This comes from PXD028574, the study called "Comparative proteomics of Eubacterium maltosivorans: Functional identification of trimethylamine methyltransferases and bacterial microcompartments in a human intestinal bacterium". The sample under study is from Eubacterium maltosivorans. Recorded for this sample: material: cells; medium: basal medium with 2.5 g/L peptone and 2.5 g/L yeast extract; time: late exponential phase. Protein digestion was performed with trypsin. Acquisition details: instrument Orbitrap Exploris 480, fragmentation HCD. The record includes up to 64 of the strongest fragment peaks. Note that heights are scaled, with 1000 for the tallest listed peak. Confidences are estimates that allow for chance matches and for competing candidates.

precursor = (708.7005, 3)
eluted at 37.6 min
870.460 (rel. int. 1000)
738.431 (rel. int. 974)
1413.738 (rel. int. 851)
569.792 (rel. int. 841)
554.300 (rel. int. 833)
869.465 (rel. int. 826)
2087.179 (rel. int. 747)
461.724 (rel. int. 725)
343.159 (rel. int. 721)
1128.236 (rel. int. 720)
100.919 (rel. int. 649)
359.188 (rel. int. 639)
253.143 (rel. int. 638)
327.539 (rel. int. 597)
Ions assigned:
mz,ion
343.16,b4
554.30,y4
738.43,y6
869.47,y7
1413.74,y12
Hits: {"VGADPTGLPFNSVMALELHR": 0.90}
PTMs: none; Chemical formula: C94H150N26O28S; Monoisotopic mass: 2123.0834 Da; Intensity explained: 39%; Cleavages seen: 5 of 19; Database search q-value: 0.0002; Source protein: Glutaminase (glsA, A0A2A5TA11); Position in protein: 93-112; Precursor neutral mass: 2123.080 Da